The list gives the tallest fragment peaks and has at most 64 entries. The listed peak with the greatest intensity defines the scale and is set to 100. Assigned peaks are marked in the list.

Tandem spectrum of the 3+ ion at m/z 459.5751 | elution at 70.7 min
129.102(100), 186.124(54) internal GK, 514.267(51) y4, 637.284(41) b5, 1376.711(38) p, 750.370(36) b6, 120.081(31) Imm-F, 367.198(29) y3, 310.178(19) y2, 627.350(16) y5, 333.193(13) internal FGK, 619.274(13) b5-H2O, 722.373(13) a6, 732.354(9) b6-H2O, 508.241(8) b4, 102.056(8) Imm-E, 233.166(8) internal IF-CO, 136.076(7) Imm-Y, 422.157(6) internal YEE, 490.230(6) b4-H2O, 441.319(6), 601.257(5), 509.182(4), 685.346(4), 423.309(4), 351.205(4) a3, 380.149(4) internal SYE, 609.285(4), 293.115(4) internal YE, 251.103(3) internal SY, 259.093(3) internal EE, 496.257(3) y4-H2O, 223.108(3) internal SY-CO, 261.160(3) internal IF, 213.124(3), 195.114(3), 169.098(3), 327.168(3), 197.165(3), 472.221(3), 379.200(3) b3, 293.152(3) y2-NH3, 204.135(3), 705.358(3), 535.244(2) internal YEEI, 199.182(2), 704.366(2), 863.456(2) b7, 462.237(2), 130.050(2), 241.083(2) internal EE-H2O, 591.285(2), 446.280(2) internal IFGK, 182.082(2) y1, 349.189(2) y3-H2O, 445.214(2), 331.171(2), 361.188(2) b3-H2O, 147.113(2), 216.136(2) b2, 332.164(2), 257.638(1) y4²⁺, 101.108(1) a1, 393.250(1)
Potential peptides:
- KSYEEIIFGKY 99%
Mods: none; Elemental formula: C66H97N13O19; Calculated monoisotopic mass: 1375.7024 Da; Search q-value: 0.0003; Protein: Transcription factor HIVEP2 (HIVEP2, P31629); Protein positions: 419-429; Species: Homo sapiens; Precursor neutral mass: 1375.703 Da

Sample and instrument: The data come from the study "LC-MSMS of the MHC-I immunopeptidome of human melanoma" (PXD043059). The sample comes from Homo sapiens. Sample details: extract: MHC class I immunoprecipitated peptides. The samples were not digested with a protease. Mass spectrometer: orbitrap.